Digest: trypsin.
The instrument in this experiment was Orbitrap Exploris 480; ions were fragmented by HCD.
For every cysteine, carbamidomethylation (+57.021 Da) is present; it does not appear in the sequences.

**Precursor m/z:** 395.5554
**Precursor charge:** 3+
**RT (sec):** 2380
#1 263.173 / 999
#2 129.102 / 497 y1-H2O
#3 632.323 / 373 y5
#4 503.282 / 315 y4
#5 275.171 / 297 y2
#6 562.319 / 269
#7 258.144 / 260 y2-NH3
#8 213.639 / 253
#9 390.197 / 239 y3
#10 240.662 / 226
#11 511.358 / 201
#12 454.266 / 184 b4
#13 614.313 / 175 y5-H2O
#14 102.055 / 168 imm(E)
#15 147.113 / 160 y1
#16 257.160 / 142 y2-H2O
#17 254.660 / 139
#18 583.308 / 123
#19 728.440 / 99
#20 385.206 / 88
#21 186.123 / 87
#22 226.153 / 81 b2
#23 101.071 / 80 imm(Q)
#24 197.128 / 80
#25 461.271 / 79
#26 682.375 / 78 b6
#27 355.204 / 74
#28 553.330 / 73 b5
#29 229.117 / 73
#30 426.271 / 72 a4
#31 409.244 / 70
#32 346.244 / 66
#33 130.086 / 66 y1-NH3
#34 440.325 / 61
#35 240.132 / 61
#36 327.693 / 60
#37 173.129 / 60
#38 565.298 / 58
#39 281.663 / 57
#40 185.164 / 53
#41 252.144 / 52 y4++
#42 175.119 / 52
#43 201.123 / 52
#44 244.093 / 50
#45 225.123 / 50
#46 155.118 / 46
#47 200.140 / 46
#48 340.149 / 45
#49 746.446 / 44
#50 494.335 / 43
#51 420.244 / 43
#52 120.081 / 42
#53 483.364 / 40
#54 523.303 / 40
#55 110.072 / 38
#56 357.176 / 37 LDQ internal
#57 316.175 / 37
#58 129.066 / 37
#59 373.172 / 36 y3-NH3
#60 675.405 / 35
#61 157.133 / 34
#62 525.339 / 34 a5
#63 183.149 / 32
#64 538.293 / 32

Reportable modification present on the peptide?
No, nothing to report.

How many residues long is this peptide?
It has 10 residues.

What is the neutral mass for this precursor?
1183.644 Da, found by subtracting 1.00728 from the m/z and multiplying the difference by 3.

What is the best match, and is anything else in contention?
  PKEVVELDQK: 99%

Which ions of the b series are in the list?
b2, b4, b5 and b6.

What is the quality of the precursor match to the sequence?
Since the calculated m/z is 395.5556, the error works out to -0.4 ppm.